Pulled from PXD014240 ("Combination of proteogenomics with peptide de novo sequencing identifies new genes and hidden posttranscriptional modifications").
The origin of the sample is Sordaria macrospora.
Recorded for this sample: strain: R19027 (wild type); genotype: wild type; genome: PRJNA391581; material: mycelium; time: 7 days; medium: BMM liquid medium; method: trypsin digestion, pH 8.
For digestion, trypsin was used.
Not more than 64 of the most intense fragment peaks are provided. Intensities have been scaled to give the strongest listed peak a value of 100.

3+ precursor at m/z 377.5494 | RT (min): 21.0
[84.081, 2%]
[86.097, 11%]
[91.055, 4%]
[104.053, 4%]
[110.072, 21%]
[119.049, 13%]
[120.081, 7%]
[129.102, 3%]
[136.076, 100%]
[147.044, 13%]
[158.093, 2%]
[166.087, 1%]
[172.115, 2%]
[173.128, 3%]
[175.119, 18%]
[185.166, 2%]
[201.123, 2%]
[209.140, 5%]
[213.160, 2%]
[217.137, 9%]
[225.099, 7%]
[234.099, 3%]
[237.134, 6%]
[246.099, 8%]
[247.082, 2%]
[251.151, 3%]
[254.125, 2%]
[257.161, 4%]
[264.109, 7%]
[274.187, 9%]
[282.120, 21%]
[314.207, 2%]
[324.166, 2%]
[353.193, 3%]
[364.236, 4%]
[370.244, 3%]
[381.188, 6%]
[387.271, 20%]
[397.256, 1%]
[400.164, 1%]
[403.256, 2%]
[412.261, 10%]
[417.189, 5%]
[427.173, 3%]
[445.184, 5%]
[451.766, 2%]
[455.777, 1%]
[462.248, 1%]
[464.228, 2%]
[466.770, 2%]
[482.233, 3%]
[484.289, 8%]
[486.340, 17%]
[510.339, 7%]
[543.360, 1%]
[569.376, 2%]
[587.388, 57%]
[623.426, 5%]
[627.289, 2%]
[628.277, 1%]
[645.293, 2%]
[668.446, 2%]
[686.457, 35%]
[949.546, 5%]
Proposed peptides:
* YGSHVTVLVR (confidence 99%)
Mods: none
Molecular formula: C51H83N15O14
Monoisotopic mass: 1129.6244 Da
Precursor mass error: +1.7 ppm
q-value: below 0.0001
Protein's organism: Sordaria macrospora
Measured neutral mass: 1129.626 Da
Assigned peaks:
mz,ion
86.10,Imm-L/I
110.07,Imm-H
136.08,Imm-Y
158.09,y1-17
173.13,int(VT-28)
175.12,y1
185.17,int(VL-28)
201.12,int(VT)
209.14,int(HV-28)
213.16,int(VL)
225.10,int(SH)
237.13,int(HV)
257.16,y2-17
264.11,int(GSH-18)
274.19,y2
282.12,int(GSH)
314.21,int(TVL)
324.17,int(SHV)
370.24,y3-17
381.19,int(GSHV)
387.27,y3
403.26,y7-18^2+
412.26,y7^2+
417.19,a4
427.17,b4-18
445.18,b4
455.78,y8^2+
484.29,y9^2+
486.34,y4
569.38,y5-18
587.39,y5
627.29,b6-18
645.29,b6
668.45,y6-18
686.46,y6